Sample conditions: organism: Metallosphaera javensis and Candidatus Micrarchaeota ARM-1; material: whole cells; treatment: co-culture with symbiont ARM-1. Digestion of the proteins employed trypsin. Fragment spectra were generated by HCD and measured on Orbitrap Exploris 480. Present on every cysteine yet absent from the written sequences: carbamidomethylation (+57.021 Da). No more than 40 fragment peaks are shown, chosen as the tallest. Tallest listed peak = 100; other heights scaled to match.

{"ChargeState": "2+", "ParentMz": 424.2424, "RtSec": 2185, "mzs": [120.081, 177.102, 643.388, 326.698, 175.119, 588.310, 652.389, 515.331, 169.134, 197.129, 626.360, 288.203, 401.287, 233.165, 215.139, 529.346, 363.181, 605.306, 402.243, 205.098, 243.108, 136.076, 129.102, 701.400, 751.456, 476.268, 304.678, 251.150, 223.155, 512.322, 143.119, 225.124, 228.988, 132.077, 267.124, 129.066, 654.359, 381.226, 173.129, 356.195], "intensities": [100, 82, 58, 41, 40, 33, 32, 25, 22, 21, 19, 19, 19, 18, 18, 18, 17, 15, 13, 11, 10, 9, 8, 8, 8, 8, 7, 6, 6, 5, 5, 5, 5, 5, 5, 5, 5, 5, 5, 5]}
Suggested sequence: GFNQLLR
Reliability: almost certain
Calculated monoisotopic mass: 846.4712 Da | Precursor mass error: -1.1 ppm | Intensity explained: 52% | Bonds covered: 5 of 6 | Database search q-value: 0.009 | Observed mass: 846.470 Da | Order taken from the database: G1-F2
Interpreted peaks: 120.081 is F immonium | 175.119 is y1 | 177.102 is a2 | 205.098 is b2 | 243.108 is int(NQ) | 288.203 is y2 | 356.195 is int(NQL) | 401.287 is y3 | 512.322 is y4-17 | 529.346 is y4 | 626.360 is y5-17 | 643.388 is y5